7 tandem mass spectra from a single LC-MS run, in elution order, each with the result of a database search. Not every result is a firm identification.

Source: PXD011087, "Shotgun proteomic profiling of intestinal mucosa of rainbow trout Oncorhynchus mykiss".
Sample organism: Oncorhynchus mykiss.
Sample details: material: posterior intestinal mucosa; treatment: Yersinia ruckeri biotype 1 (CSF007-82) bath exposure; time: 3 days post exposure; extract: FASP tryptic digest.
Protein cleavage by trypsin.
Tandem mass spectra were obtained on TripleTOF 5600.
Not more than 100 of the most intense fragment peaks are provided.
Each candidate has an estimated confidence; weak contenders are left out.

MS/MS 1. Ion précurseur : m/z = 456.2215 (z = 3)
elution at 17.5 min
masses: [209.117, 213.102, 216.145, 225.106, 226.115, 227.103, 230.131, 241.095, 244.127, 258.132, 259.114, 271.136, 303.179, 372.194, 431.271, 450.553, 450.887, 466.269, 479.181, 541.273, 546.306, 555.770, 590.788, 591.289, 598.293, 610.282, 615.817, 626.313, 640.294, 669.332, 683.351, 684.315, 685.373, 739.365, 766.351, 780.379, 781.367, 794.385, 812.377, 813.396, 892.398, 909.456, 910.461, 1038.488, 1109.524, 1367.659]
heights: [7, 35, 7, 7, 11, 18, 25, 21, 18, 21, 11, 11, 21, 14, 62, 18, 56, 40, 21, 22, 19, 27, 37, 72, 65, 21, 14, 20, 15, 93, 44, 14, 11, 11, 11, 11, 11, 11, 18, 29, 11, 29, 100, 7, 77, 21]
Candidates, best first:
1. WAAEPEHDQRK	99%
Error: +0.1 ppm
Matched intensity: 26%
Bonds covered: 7 of 10
Marked peaks: y3 (431.271), y4 (546.306), y5 (683.351), y7 (909.456), y8 (1038.488), y9 (1109.524), y10^2 (590.788), y6-18 (794.385), a2 (230.131), precursor-17^3 (450.553)

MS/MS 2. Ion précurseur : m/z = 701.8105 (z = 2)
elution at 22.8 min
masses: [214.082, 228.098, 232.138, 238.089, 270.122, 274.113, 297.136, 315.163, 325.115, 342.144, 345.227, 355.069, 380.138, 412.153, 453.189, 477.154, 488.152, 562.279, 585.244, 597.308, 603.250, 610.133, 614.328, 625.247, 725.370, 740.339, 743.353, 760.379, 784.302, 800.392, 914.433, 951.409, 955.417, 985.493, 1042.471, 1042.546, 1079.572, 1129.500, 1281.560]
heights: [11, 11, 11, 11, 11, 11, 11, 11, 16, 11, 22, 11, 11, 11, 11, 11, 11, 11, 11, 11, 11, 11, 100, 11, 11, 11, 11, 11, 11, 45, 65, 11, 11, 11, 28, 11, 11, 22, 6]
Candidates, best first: no confident match

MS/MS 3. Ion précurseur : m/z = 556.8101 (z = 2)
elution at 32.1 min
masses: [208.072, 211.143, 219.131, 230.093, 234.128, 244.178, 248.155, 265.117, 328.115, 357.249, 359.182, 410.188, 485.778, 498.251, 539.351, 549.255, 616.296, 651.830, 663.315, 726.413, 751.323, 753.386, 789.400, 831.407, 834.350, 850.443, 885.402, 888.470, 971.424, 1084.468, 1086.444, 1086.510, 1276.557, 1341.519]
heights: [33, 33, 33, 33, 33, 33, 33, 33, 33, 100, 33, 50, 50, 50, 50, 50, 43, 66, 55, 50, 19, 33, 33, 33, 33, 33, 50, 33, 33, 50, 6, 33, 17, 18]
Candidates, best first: unidentified

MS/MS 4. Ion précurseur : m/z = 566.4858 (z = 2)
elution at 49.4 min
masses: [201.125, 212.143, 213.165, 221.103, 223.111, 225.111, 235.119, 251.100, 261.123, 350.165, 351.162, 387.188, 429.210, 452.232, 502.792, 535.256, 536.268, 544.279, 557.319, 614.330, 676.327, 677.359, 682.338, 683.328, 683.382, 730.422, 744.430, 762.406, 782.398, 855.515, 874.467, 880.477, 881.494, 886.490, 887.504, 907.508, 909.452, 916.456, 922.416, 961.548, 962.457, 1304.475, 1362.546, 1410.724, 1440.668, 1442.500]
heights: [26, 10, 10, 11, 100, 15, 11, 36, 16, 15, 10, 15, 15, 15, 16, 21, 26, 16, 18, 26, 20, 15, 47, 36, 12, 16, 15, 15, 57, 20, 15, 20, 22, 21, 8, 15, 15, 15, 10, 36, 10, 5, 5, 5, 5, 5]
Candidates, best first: unknown

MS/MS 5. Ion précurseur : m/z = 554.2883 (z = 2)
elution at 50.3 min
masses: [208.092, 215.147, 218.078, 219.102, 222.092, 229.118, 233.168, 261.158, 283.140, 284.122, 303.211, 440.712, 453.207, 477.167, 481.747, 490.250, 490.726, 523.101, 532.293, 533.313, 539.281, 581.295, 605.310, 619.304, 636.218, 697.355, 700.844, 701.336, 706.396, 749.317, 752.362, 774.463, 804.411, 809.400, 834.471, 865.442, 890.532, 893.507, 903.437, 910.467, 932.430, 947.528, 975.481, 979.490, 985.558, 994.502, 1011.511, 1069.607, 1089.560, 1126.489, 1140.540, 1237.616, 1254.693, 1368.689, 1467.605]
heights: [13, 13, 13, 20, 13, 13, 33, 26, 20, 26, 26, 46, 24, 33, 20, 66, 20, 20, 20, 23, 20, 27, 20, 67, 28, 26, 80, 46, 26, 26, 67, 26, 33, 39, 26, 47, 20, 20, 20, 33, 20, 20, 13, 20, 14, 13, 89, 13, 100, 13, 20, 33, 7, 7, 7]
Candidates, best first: no confident match

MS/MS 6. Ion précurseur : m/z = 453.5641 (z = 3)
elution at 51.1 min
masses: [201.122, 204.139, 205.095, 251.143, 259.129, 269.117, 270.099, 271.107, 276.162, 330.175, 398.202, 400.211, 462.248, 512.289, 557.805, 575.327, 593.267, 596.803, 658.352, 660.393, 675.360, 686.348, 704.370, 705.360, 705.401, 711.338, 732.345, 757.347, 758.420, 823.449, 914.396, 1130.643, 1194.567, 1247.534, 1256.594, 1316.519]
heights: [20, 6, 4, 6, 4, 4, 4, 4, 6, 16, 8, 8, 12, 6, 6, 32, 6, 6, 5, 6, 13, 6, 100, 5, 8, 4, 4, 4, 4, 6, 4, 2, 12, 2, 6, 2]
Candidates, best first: no confident match

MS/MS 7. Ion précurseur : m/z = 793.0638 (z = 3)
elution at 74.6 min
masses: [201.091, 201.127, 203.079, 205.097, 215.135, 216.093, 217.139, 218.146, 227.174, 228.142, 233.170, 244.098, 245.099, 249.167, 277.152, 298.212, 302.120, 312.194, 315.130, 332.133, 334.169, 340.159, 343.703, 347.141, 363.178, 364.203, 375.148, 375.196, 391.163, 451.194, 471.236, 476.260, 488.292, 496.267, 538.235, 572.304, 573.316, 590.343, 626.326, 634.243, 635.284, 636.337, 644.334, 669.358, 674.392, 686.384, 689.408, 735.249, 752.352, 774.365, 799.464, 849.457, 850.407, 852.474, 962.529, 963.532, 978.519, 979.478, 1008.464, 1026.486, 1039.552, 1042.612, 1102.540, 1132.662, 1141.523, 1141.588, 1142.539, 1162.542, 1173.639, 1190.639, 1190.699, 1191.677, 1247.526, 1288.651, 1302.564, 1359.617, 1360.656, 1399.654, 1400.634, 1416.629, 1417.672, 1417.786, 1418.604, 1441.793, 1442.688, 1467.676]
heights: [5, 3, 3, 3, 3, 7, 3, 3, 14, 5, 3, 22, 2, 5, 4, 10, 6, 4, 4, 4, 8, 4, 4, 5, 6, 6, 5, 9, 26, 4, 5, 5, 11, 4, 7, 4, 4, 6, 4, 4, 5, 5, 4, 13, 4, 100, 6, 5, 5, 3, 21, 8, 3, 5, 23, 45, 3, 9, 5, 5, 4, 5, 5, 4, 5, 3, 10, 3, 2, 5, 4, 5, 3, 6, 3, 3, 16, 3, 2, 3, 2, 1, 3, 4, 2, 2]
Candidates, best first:
1. NEFFLTGESYGGIYIPTLAER	90%
Error: +2.4 ppm
Matched intensity: 35%
Bonds covered: 9 of 20
Marked peaks: y3 (375.196), y4 (488.292), y6 (686.384), y7 (799.464), y8 (962.529), b3 (391.163), b4 (538.235), b6 (752.352), b12 (1302.564), y5-17 (572.304), y6-17 (669.358), int IPT (312.194)